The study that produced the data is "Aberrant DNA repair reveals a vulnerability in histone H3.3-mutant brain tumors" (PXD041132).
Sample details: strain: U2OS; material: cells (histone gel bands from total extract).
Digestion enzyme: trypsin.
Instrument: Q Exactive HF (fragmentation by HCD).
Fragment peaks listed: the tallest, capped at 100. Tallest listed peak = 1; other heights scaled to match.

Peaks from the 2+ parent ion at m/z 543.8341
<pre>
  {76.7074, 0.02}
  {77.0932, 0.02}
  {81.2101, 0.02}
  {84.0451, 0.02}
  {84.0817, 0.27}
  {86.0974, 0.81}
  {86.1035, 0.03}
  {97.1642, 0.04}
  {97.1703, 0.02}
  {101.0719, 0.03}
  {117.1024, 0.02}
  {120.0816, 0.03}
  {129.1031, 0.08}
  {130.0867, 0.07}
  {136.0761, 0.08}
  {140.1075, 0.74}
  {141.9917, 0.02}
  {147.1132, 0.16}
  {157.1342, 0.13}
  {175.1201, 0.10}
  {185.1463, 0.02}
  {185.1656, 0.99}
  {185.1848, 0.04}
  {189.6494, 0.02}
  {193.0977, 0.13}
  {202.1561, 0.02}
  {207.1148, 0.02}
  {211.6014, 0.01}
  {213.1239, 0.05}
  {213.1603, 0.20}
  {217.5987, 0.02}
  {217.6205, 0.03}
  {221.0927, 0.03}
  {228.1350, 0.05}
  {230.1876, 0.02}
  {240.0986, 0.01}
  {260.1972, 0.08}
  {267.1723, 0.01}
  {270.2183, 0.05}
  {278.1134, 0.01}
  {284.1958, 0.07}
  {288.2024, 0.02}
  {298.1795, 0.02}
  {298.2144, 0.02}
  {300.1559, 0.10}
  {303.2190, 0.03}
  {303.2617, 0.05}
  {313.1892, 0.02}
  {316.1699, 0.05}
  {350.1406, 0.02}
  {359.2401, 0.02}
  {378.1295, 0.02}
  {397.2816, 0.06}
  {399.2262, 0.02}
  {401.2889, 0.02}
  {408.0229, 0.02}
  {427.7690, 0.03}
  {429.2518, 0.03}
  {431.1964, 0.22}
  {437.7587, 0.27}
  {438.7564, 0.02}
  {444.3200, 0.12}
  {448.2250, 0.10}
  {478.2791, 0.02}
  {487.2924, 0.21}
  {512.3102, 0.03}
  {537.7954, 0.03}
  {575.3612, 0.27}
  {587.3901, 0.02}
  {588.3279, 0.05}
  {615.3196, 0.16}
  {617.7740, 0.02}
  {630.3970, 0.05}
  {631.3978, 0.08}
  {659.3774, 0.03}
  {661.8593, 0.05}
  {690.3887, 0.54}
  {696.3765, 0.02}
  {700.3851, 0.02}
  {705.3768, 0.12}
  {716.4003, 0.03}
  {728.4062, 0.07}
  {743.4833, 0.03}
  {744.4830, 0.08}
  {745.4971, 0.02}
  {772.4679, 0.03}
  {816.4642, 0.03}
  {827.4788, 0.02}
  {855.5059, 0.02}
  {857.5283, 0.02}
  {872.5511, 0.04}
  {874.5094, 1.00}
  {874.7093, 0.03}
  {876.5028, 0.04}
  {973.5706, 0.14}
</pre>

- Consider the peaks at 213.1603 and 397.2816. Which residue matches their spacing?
  Observed difference: 184.1213. Matching residue: lysine (K) with propionylation. Residue mass: 184.1212.

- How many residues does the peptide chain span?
  8 residues in total.

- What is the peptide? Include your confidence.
  1) LVK[+56.0262]DMK[+56.0262]IK	fairly confident, 90%

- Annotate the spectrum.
  84.0817 = imm K-NH3; 86.0974 = imm L/I; 129.1031 = y1-H2O; 130.0867 = y1-NH3; 147.1132 = y1; 185.1656 = a2; 213.1603 = b2; 260.1972 = y2; 270.2183 = int(K[+56.0262]I-CO); 284.1958 = int(VK[+56.0262]); 298.2144 = int(K[+56.0262]I); 300.1559 = int(K[+56.0262]D); 316.1699 = int(MK[+56.0262]); 397.2816 = b3; 399.2262 = int(VK[+56.0262]D); 429.2518 = int(MK[+56.0262]I); 431.1964 = int(K[+56.0262]DM); 437.7587 = y6 2+; 444.3200 = y3; 487.2924 = y7 2+; 512.3102 = b4; 575.3612 = y4; 615.3196 = int(K[+56.0262]DMK[+56.0262]); 690.3887 = y5; 827.4788 = b6; 874.5094 = y6; 973.5706 = y7

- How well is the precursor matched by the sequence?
  Calculated m/z: 543.8332; error: +1.6 ppm.

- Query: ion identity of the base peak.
  The m/z 874.5094 peak is y6, meaning the last 6 residues (KDMKIK), charge 1+.

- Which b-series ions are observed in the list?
  b2, b3, b4 and b6.